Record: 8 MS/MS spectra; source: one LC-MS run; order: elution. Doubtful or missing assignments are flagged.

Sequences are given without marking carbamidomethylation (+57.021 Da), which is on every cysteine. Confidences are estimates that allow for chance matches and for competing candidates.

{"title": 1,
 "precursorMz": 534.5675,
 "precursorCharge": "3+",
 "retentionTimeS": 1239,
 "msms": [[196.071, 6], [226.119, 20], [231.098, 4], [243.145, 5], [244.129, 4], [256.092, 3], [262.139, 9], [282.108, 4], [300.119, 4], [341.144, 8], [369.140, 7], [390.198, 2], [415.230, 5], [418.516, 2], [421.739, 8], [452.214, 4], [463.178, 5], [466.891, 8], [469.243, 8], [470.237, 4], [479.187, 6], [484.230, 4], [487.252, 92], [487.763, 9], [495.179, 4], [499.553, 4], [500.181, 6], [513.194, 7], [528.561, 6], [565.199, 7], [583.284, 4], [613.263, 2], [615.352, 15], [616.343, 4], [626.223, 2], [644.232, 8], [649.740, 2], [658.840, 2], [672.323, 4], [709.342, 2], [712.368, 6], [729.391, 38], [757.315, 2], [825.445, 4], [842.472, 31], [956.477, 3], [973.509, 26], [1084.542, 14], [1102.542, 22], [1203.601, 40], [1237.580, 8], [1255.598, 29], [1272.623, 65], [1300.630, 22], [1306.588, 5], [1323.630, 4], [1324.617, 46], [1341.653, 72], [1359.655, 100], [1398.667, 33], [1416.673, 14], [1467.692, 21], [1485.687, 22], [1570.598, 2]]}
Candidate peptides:
- S(+79.97)GSSTEMLNKPQDK [70%]
- SGS(+79.97)STEMLNKPQDK [20%]
- SGSS(+79.97)TEMLNKPQDK [5%]
Same sequence; the site is what is uncertain.
Marked peaks (top candidate): 1359.655 (y12-H2O), 487.252 (y4), 1272.623 (y11-H2O), 1203.601 (y10), 729.391 (y6), 842.472 (y7), 973.509 (y8), 1102.542 (y9), 226.119 (internal-PQ), 615.352 (y5), 1084.542 (y9-H2O), 1416.673 (y13-H2O), 262.139 (y2), 469.243 (y4-H2O), 341.144 (internal-PQD), 421.739 (y7²⁺), 712.368 (y6-NH3), 528.561 (prec-H2O³⁺), 243.145 (internal-NK), 825.445 (y7-NH3), 244.129 (y4²⁺), 231.098 (internal-TE), 956.477 (y8-NH3), 390.198 (y3)

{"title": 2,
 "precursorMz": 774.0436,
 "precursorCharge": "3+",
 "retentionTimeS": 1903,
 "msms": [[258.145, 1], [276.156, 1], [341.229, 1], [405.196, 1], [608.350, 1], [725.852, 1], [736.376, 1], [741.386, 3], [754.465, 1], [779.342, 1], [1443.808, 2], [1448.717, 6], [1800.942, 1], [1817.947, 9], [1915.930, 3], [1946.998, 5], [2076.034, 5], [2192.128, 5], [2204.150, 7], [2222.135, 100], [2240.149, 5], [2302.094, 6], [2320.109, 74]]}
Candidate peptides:
- IARPIRPS(+79.97)PASSVESATDEEK [55%]
- IARPIRPSPASS(+79.97)VESATDEEK [20%]
- IARPIRPSPAS(+79.97)SVESATDEEK [15%]
Same sequence; the site is what is uncertain.
Marked peaks (top candidate): 2320.109 (prec), 1817.947 (b18-H3PO4), 1946.998 (b19-H3PO4), 2076.034 (b20-H3PO4), 1915.930 (b18), 741.386 (prec-H3PO4³⁺), 1443.808 (b14-H3PO4), 608.350 (b12-H3PO4²⁺), 276.156 (y2), 779.342 (y7), 258.145 (y2-H2O), 405.196 (y3), 341.229 (b3)

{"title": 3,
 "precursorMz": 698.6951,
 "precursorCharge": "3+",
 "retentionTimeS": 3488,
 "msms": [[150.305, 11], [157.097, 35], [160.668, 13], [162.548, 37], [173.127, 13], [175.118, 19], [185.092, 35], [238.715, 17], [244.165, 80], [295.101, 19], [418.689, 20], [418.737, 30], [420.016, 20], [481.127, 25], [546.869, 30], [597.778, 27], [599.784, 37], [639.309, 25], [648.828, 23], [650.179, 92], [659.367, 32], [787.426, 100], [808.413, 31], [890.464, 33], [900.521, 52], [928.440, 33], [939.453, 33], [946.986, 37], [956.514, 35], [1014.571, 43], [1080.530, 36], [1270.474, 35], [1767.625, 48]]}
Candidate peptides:
- SPPPKEDESLNIQNSLTPK [90%]
PTMs: none | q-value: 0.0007
Marked peaks: 787.426 (y7), 244.165 (y2), 900.521 (y8), 1014.571 (y9), 946.986 (y17-NH3²⁺), 1080.530 (b10), 185.092 (b2), 157.097 (a2), 659.367 (y6), 597.778 (b11²⁺)

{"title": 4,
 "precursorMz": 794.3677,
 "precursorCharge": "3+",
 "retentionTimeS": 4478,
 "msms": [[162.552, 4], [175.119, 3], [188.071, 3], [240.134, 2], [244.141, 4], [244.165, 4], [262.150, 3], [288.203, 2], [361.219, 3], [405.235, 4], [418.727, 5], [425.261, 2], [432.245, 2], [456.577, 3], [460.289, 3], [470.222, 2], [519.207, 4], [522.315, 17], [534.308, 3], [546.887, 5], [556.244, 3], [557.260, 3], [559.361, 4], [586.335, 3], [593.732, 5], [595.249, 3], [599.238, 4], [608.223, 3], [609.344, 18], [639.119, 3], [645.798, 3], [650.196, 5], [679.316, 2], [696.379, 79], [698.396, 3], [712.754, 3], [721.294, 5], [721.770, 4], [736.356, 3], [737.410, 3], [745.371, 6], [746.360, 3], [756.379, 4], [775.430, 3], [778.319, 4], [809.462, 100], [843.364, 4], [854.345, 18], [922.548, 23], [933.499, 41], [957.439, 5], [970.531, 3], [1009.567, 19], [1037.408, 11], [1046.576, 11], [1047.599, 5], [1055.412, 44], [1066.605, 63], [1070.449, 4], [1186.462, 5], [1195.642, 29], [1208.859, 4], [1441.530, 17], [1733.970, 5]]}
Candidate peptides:
- RSS(+79.97)AGSLDSNMEGSIISSPHIR [75%]
- RSSAGS(+79.97)LDSNMEGSIISSPHIR [15%]
- RS(+79.97)SAGSLDSNMEGSIISSPHIR [5%]
Same sequence; the site is what is uncertain.
Marked peaks (top candidate): 809.462 (y7), 696.379 (y6), 1066.605 (y10), 1055.412 (b10), 1195.642 (y11), 922.548 (y8), 1009.567 (y9), 609.344 (y5), 854.345 (b8), 1441.530 (b14-H2O), 522.315 (y4), 1037.408 (b10-H2O), 1186.462 (b11), 957.439 (b10-H3PO4), 721.294 (b7-H2O), 593.732 (b11²⁺), 778.319 (b15-NH3²⁺), 843.364 (b16²⁺), 519.207 (b10-H2O²⁺), 721.770 (b14-NH3²⁺), 244.141 (b2), 405.235 (y7²⁺), 175.119 (y1), 608.223 (b6-H2O), 425.261 (y3), 288.203 (y2)

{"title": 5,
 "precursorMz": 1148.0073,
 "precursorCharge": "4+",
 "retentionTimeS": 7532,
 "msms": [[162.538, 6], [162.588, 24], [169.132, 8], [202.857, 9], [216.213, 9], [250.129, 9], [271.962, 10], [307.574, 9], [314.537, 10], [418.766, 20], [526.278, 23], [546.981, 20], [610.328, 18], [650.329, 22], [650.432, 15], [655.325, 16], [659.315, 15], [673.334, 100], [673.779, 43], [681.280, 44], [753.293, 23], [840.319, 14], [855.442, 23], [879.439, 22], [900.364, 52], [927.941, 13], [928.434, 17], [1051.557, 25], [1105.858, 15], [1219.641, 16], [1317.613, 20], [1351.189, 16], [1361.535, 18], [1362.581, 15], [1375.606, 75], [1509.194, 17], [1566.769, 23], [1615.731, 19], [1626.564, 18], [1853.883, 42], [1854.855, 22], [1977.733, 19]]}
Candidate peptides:
- RLS(+79.97)DSNFM(+15.99)SNLPNGYMSDLQRPDPPQQSPAPVLS(+79.97)PGSQER [45%]
- RLSDS(+79.97)NFM(+15.99)SNLPNGYMSDLQRPDPPQQSPAPVLS(+79.97)PGSQER [25%]
- RLS(+79.97)DSNFMSNLPNGYM(+15.99)SDLQRPDPPQQSPAPVLS(+79.97)PGSQER [10%]
Same sequence; the site is what is uncertain.
Marked peaks (top candidate): 673.334 (y6), 900.364 (b7), 681.280 (b11²⁺), 1051.557 (y10-H3PO4), 526.278 (y10-H3PO4²⁺), 753.293 (b6), 855.442 (y8-H3PO4), 1854.855 (y17), 1317.613 (y12), 1361.535 (b11), 610.328 (y12-H3PO4²⁺), 1509.194 (y27²⁺), 1219.641 (y12-H3PO4), 655.325 (b6-H3PO4), 659.315 (y12²⁺), 840.319 (y7), 927.941 (y17²⁺)

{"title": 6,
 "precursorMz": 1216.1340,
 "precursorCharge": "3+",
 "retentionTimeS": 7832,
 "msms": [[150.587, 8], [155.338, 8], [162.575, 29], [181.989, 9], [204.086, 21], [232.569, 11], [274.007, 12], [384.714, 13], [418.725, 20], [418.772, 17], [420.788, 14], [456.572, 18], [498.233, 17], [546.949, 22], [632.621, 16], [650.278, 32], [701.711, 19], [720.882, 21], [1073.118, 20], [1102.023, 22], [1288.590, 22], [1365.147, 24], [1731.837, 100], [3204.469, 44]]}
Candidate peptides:
- FS(+79.97)DEDES(+79.97)TEEDEGDAVCMGGAGSRPLSVEPWK [30%]
- FS(+79.97)DEDEST(+79.97)EEDEGDAVCMGGAGSRPLSVEPWK [15%]
- FSDEDES(+79.97)T(+79.97)EEDEGDAVCMGGAGSRPLSVEPWK [10%]
Same sequence; the site is what is uncertain.
Marked peaks (top candidate): 1731.837 (y16), 1102.023 (y21²⁺), 1288.590 (y24²⁺), 720.882 (y14²⁺)

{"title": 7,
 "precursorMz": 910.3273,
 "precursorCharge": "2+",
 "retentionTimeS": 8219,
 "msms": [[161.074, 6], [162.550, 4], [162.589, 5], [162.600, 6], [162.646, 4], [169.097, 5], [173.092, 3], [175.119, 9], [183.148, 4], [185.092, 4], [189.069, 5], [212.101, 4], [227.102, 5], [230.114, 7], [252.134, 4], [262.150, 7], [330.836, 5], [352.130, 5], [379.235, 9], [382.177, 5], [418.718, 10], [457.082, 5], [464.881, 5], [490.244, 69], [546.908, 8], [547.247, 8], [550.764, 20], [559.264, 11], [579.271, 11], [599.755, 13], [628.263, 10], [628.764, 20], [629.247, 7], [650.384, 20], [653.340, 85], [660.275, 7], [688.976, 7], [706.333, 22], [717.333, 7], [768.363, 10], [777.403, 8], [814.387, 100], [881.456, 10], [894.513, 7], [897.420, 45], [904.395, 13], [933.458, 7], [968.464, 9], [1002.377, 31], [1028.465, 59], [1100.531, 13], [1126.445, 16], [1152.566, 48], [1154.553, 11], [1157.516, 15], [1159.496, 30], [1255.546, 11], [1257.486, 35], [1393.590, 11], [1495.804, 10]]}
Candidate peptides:
- GMYDGPVS(+79.97)EFS(+79.97)PMSR [99%]
PTMs: phosphorylation on S8 and phosphorylation on S11 | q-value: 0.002
Marked peaks: 490.244 (y4), 1002.377 (y8-H3PO4), 706.333 (y6-H3PO4), 599.755 (y10-H3PO4²⁺), 559.264 (y5-H3PO4), 628.263 (y11-H3PO4²⁺), 175.119 (y1), 262.150 (y2), 161.074 (a2), 189.069 (b2), 352.130 (b3)

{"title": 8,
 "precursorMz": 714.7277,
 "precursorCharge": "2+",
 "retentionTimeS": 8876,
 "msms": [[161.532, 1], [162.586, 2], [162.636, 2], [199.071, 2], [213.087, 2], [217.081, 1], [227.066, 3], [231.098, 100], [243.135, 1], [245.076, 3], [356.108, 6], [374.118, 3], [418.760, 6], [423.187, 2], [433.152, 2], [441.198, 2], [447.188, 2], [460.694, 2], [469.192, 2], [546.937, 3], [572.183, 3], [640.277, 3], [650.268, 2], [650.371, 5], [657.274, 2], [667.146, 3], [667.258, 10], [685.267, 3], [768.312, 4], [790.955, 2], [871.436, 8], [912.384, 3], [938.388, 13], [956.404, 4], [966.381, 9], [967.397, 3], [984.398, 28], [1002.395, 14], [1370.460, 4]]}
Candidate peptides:
- EDELS(+79.97)ETS(+79.97)FPD [70%]
- EDELSET(+79.97)S(+79.97)FPD [20%]
- EDELS(+79.97)ET(+79.97)SFPD [10%]
Same sequence; the site is what is uncertain.
Marked peaks (top candidate): 231.098 (y2), 356.108 (b3-H2O), 245.076 (b2), 685.267 (b6-H3PO4), 227.066 (b2-H2O), 374.118 (b3), 213.087 (y2-H2O), 469.192 (b4-H2O), 447.188 (y4-H3PO4), 243.135 (internal-EL), 217.081 (a2)

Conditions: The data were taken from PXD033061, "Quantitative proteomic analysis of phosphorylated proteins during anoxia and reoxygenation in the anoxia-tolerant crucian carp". Biological source: Carassius carassius. Sample details: material: brain; extract: phosphopeptides (TiO2 enrichment). Digested with trypsin. The spectra were recorded on Q Exactive.